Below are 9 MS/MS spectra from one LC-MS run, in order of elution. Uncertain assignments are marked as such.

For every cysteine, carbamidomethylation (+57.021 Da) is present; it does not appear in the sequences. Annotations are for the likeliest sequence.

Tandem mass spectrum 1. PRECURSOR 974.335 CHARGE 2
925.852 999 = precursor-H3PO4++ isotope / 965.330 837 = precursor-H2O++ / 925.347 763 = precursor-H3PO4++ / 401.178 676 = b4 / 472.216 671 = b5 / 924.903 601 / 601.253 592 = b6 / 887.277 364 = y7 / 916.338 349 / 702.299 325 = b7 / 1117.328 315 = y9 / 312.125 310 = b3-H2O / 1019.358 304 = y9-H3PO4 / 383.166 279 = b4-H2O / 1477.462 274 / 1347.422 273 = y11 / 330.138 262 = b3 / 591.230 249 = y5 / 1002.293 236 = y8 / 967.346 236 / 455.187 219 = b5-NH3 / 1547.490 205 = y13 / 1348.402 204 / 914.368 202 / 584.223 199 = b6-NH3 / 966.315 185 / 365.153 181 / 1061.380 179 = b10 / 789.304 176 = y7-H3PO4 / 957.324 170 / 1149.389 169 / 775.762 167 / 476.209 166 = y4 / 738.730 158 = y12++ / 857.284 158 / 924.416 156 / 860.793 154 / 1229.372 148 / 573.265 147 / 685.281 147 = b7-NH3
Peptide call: NNTAAETEDDES(ph)DGEDR
Est. probability: 0.99
Matched intensity: 72%; Cleavages seen: 10 of 16; Neutral mass: 1946.655 Da; Residues the ladder does not order: N1-T3, E11-S12, G14-R17

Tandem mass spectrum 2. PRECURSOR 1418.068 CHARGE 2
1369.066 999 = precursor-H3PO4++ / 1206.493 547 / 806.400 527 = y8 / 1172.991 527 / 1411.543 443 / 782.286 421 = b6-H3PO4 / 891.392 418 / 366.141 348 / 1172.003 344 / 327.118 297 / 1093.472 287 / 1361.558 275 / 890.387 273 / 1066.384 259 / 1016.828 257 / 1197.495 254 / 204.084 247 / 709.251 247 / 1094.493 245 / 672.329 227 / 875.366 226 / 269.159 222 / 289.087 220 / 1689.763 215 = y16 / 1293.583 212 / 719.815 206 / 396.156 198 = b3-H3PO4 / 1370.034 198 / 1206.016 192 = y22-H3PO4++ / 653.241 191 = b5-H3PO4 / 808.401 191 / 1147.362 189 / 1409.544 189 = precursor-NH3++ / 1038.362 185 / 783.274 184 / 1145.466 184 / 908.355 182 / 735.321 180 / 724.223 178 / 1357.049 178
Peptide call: YYS(ph)PCEEHPAETNQNEGSESGTIR
Est. probability: 0.85
Not ruled out: YYSPCEEHPAET(ph)NQNEGSESGTIR [0.05]
Matched intensity: 26%; Cleavages seen: 2 of 23; Neutral mass: 2834.121 Da; Residues the ladder does not order: Y1-H8, P9-E16, G17-R24

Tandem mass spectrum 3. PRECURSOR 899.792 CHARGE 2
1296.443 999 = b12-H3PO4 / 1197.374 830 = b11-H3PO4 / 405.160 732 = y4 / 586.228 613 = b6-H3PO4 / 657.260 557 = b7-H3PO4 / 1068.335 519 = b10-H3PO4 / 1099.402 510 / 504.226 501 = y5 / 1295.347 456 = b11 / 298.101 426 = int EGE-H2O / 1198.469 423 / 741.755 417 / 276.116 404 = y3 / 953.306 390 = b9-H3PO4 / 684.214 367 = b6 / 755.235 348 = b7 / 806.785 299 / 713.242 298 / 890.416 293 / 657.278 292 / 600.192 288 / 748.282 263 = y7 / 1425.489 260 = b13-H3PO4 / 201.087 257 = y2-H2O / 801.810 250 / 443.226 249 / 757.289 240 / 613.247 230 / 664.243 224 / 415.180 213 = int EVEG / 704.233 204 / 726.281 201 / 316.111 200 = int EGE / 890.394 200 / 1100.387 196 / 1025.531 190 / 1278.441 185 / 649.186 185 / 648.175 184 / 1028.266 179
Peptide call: AVS(ph)EGCAS(ph)EDEVEGEA
Est. probability: 0.90
Matched intensity: 59%; Cleavages seen: 6 of 15; Neutral mass: 1797.569 Da; Residues the ladder does not order: A1-C6, S8-E9, D10-E11, G14-A16

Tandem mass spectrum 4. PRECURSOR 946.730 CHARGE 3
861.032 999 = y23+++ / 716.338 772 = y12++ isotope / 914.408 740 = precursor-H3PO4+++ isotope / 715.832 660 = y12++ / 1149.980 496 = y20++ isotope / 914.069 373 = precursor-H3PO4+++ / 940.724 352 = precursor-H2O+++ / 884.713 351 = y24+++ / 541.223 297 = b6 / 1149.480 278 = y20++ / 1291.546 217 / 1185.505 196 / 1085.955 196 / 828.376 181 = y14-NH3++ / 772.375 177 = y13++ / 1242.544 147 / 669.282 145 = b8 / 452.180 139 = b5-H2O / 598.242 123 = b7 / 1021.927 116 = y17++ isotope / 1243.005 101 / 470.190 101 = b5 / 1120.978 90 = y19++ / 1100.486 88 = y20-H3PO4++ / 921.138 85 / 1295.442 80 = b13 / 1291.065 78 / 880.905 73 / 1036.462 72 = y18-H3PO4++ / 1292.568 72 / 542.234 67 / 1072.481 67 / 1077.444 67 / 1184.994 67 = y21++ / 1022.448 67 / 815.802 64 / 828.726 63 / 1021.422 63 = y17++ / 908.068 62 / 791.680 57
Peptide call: ADAPDAGAQS(ph)DSELPSYHQNDVSLDR
Est. probability: 0.65
Not ruled out: ADAPDAGAQSDS(ph)ELPSYHQNDVSLDR [0.25]
Neutral mass: 2837.168 Da

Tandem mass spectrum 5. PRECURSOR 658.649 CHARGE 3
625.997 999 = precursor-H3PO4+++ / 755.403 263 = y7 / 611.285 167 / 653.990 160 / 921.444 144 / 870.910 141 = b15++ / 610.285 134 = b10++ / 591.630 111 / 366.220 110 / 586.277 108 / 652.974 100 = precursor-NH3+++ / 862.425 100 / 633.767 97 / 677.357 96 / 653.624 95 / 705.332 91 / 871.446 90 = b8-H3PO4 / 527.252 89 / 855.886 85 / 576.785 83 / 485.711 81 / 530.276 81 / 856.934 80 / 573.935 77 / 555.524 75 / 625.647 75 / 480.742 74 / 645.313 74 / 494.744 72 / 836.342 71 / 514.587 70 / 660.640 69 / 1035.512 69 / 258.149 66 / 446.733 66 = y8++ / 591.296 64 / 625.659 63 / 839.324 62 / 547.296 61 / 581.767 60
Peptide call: RFS(ph)ALEQGIHPPQAQSK
Est. probability: 0.90
Matched intensity: 38%; Cleavages seen: 3 of 16; Neutral mass: 1972.925 Da; Residues the ladder does not order: R1-I9, P11-Q15, S16-K17

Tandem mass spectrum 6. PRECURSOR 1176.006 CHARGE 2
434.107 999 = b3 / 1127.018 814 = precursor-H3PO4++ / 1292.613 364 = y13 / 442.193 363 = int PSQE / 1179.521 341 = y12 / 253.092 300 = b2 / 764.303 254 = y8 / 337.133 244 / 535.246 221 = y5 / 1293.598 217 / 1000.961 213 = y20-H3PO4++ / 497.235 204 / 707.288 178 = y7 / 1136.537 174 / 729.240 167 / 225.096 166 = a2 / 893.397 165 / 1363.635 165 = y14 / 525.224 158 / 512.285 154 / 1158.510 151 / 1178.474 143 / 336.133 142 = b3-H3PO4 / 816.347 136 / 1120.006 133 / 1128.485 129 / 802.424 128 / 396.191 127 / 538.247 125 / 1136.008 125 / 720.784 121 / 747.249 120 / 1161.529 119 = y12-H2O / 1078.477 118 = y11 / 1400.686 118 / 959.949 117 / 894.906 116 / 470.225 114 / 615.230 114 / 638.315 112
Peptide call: DHT(ph)PSQELALTQSVGGDSSADR
Est. probability: 0.90
Matched intensity: 57%; Cleavages seen: 9 of 21; Neutral mass: 2349.997 Da; Residues the ladder does not order: D1-H2, P4-L8, Q12-V14, G16-D17, S18-R22

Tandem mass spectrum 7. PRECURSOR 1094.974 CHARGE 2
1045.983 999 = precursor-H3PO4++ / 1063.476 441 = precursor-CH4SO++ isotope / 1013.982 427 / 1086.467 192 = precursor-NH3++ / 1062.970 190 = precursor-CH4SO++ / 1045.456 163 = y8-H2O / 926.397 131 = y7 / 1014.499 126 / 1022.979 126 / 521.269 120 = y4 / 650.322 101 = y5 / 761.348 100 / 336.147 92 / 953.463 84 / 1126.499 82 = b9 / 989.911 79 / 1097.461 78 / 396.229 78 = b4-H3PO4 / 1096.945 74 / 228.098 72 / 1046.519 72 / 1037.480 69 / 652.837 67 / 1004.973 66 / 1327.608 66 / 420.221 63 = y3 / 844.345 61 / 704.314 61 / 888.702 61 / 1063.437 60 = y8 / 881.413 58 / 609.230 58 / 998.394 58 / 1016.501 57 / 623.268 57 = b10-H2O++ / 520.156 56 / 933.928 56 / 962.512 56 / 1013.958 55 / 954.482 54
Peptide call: RGS(ph)LEENLFHEM(ox)ETCLK
Est. probability: 0.90
Matched intensity: 54%; Cleavages seen: 5 of 16; Neutral mass: 2187.933 Da; Residues the ladder does not order: R1-F9, E11-M12, C15-K17

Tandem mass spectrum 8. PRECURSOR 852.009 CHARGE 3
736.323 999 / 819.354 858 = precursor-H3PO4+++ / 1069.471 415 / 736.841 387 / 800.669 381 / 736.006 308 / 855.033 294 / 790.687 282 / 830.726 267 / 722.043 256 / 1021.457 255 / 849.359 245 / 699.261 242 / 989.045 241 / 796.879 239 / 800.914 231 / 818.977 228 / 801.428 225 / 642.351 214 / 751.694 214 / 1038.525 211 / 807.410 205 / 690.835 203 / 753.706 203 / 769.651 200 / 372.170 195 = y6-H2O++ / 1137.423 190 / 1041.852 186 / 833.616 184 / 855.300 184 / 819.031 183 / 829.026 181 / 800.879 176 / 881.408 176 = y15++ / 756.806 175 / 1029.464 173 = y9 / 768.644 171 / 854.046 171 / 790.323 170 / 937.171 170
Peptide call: SYS(ph)PYDYQPCLAGPNQDFHSK
Est. probability: 0.25
Not ruled out: S(ph)YSPYDYQPCLAGPNQDFHSK [0.20]; SY(ph)SPYDYQPCLAGPNQDFHSK [0.05]
Neutral mass: 2553.005 Da

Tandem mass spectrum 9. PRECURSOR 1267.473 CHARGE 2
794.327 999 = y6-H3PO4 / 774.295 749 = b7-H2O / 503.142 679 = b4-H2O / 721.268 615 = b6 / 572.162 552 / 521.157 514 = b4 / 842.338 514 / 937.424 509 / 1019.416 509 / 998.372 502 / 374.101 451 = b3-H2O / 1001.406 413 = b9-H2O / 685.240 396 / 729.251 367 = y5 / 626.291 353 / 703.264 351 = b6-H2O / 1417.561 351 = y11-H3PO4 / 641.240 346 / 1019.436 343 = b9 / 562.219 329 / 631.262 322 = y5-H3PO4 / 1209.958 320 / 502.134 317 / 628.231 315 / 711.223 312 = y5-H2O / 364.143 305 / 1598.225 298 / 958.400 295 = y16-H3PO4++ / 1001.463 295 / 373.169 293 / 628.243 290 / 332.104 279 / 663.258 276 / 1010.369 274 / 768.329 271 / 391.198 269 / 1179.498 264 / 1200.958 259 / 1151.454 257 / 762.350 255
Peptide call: EM(ox)DESLANLSEDEYYS(ph)EEER
Est. probability: 0.90
Matched intensity: 43%; Cleavages seen: 4 of 19; Neutral mass: 2532.931 Da; Residues the ladder does not order: E1-E4, S5-L6, A7-L9, S10-Y15, S16-R20

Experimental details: Species of origin: Homo sapiens. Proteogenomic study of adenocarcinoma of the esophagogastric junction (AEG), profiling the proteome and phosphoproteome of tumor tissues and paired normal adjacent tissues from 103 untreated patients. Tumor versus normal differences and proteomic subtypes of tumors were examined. Tissue ground in liquid nitrogen, Triton X-100 lysis, TCA precipitation, trypsin digestion; IMAC phosphopeptide enrichment for phosphoproteome; nanoElute nanoLC on 25 cm C18 column, timsTOF Pro in PASEF mode. Digestion of the proteins employed trypsin.